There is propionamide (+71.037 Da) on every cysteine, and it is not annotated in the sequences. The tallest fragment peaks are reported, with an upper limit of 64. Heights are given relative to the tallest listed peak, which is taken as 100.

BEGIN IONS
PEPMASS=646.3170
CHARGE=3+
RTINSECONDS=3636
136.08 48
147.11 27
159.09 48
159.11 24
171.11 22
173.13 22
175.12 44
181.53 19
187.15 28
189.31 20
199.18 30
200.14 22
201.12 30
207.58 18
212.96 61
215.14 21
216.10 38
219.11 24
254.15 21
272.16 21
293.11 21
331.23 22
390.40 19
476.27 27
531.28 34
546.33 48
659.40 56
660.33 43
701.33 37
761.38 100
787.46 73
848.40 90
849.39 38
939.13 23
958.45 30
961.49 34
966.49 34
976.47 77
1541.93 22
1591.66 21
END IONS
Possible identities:
1) KDAEAWFISQTEELNR, probability 0.90
Modified residues: none
Elemental formula: C85H129N23O29
Precursor error: -1.8 ppm
Intensity explained: 37%
Bond coverage: 7 of 15
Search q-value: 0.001
Taxon: Bos taurus
Fragment matches:
| m/z | ion |
|---|---|
| 761.38 | y6 |
| 848.40 | b7 |
| 976.47 | y8 |
| 159.09 | imm W |
| 175.12 | y1 |
| 660.33 | y5 |
| 701.33 | b6 |
| 961.49 | b8 |
| 531.28 | y4 |
| 958.45 | y8-H2O |

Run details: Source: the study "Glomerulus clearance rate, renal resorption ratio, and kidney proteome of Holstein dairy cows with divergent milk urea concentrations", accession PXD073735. Source species: Bos taurus. Recorded for this sample: strain: German Holstein; material: kidney cortex and medulla; medium: total mixed ration, 15% crude protein. Enzymatic digestion was performed using trypsin. Mass spectrometer used: Q Exactive HF.